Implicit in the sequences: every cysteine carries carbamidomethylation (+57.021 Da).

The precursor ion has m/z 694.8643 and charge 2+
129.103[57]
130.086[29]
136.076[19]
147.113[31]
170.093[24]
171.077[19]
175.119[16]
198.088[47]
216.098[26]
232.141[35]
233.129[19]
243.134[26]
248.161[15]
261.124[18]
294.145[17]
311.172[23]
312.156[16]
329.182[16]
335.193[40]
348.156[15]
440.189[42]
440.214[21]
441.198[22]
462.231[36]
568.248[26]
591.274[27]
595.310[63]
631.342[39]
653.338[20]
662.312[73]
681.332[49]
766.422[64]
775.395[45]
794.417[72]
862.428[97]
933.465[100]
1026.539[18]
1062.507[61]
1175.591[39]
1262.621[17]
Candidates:
- [Gln->pyro-Glu]-QRGDQLIPYSTK [99%]
Formula: C61H97N17O20
Precursor mass error: +3.2 ppm
Source protein: Transmembrane protein 43 (Tmem43, Q9DBS1)
Observed mass: 1387.714 Da
Order taken from the database: Q1-D4, P8-Y9
Marked peaks:
129.103[57] "y1-H2O"
130.086[29] "y1-NH3"
136.076[19] "imm. Y"
147.113[31] "y1"
170.093[24] "n/a"
171.077[19] "n/a"
175.119[16] "n/a"
198.088[47] "n/a"
216.098[26] "n/a"
232.141[35] "n/a"
233.129[19] "n/a"
243.134[26] "n/a"
248.161[15] "y2"
261.124[18] "n/a"
294.145[17] "n/a"
311.172[23] "n/a"
312.156[16] "n/a"
329.182[16] "n/a"
335.193[40] "y3"
348.156[15] "internal-PYS"
440.189[42] "b4"
440.214[21] "n/a"
441.198[22] "n/a"
462.231[36] "n/a"
568.248[26] "b5"
591.274[27] "n/a"
595.310[63] "y5"
631.342[39] "n/a"
653.338[20] "a6"
662.312[73] "n/a"
681.332[49] "b6"
766.422[64] "a7"
775.395[45] "n/a"
794.417[72] "b7"
862.428[97] "n/a"
933.465[100] "n/a"
1026.539[18] "n/a"
1062.507[61] "n/a"
1175.591[39] "n/a"
1262.621[17] "n/a"
Likely interfering peptide: QSLEASLAETEGR (2+, m/z 695.85): y1 175.119, b2 216.098, y2 232.141, b3 329.182, y4 462.231, y5 591.274, y6 662.312, y7 775.395, y8 862.428, y9 933.465, y10 1062.507, y11 1175.591, y12 1262.621

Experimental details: Species sampled: Mus musculus. The sample: strain: C57BL/6J; material: isolated lung alveolar type 2 cells; genotype: wild type (WT/CreERT). The peptides come from proteins digested with trypsin. For these measurements the instrument was Q Exactive HF and fragmentation was done by HCD.